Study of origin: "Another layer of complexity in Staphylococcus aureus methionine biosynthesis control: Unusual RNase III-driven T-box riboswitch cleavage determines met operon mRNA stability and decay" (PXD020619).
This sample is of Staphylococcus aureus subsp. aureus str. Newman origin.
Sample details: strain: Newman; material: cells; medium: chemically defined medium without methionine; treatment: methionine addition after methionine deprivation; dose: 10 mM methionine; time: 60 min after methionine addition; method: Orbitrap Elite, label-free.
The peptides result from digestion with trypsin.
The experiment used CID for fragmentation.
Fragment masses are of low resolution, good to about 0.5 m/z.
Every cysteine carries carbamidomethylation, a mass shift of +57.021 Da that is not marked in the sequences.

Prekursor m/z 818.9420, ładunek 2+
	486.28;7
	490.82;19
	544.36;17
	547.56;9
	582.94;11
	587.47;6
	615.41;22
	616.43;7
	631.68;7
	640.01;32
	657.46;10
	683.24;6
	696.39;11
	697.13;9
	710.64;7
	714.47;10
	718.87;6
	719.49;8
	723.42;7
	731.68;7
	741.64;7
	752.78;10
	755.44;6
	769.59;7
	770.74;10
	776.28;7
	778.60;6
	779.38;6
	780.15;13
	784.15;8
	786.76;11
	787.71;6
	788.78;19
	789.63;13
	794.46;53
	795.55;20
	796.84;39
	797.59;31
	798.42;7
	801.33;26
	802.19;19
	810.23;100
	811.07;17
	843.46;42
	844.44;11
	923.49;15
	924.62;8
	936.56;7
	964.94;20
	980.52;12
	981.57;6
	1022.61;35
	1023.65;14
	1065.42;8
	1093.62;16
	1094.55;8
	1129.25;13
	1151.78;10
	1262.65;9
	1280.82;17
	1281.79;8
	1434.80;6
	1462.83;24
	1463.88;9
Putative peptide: VTREEVEHIANLAR, high, 99%
Elemental formula: C69H117N23O23 | Intensity explained: 62% | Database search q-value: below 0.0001 | Precursor neutral mass: 1635.869 Da | Order taken from the database: L12-A13
Fragment ions:
	486.28;7 b4
	490.82;19 b8++
	544.36;17 y5
	547.56;9 b9++
	582.94;11 b10++
	587.47;6 a5
	615.41;22 b5
	616.43;7 b5 iso1
	631.68;7 none
	640.01;32 b11++
	657.46;10 y6
	683.24;6 none
	696.39;11 b6-H2O
	697.13;9 none
	710.64;7 none
	714.47;10 b6
	718.87;6 y12++
	719.49;8 none
	723.42;7 none
	731.68;7 none
	741.64;7 none
	752.78;10 none
	755.44;6 none
	769.59;7 y13++
	770.74;10 none
	776.28;7 none
	778.60;6 none
	779.38;6 none
	780.15;13 none
	784.15;8 none
	786.76;11 none
	787.71;6 none
	788.78;19 none
	789.63;13 none
	794.46;53 y7
	795.55;20 y7 iso1
	796.84;39 none
	797.59;31 none
	798.42;7 none
	801.33;26 none
	802.19;19 none
	810.23;100 precursor-H2O++
	811.07;17 none
	843.46;42 b7
	844.44;11 b7 iso1
	923.49;15 y8
	924.62;8 y8 iso1
	936.56;7 none
	964.94;20 none
	980.52;12 b8
	981.57;6 b8 iso1
	1022.61;35 y9
	1023.65;14 y9 iso1
	1065.42;8 none
	1093.62;16 b9
	1094.55;8 b9 iso1
	1129.25;13 none
	1151.78;10 y10
	1262.65;9 y11-H2O
	1280.82;17 y11
	1281.79;8 y11 iso1
	1434.80;6 a13
	1462.83;24 b13
	1463.88;9 b13 iso1